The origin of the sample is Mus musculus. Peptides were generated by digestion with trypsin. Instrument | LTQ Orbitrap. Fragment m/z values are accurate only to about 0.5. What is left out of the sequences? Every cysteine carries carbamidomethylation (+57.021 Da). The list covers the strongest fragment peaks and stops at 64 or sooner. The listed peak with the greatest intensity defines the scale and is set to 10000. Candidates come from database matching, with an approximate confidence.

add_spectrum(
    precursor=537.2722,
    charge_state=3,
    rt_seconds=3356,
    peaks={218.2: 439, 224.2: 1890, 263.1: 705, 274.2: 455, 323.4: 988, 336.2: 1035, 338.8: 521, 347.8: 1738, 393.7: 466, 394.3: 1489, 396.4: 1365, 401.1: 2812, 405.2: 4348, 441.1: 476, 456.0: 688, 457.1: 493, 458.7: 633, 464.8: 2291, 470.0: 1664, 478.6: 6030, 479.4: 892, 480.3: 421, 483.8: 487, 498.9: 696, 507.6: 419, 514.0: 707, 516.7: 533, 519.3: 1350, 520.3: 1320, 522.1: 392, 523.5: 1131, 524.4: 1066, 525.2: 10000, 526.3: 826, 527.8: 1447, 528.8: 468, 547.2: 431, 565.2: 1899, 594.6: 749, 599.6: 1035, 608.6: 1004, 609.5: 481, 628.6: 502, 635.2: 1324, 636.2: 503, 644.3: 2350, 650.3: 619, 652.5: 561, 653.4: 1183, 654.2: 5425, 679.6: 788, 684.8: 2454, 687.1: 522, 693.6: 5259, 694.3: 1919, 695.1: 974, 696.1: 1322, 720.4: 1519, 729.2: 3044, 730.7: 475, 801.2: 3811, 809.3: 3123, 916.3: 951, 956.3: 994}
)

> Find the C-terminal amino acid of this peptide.
Lysine [K].

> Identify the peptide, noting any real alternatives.
VHVTQEDFEMAVAK(+6), 99%

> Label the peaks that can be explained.
y2: 224.2
y5^2: 263.1
y3: 323.4
b3: 336.2
b6^2: 347.8
y4: 394.3
y7^2: 401.1
b7^2: 405.2
y8^2: 458.7
b8^2: 478.6
y9^2: 523.5
y5: 525.2
y5 isotope: 526.3
b5-H2O: 547.2
b5: 565.2
b10^2: 608.6
b11-H2O^2: 635.2
b11^2: 644.3
y6: 654.2
b12-H2O^2: 684.8
b12^2: 693.6
b6: 694.3
b13-H2O^2: 720.4
b13^2: 729.2
y7: 801.2
b7: 809.3
y8: 916.3
b8: 956.3

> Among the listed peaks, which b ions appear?
b3, b5, b6, b7, b8, b10, b11, b12 and b13.